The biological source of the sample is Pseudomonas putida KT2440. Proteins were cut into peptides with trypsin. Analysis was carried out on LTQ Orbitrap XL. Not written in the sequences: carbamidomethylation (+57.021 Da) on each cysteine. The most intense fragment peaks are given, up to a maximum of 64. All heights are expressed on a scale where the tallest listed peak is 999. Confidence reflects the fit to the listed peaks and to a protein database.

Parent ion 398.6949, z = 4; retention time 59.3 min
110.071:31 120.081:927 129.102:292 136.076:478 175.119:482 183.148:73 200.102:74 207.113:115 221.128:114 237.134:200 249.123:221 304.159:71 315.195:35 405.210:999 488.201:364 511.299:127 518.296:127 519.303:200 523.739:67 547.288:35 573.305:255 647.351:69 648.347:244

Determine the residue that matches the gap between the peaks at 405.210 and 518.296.
The residue matching the gap of 113.086 is leucine or isoleucine (L/I), residue mass 113.084.

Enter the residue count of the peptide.
The peptide has 13 residues.

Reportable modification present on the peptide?
The answer is no.

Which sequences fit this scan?
VHDCYGKDVITER
Probability: 0.99
Could also be: none in contention

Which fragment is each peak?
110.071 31 imm H
120.081 927 ?
129.102 292 ?
136.076 478 imm Y
175.119 482 y1
183.148 73 ?
200.102 74 ?
207.113 115 ?
221.128 114 ?
237.134 200 b2
249.123 221 ?
304.159 71 y2
315.195 35 ?
405.210 999 y3
488.201 364 b8(2+)
511.299 127 ?
518.296 127 y4
519.303 200 ?
523.739 67 ?
547.288 35 ?
573.305 255 ?
647.351 69 ?
648.347 244 ?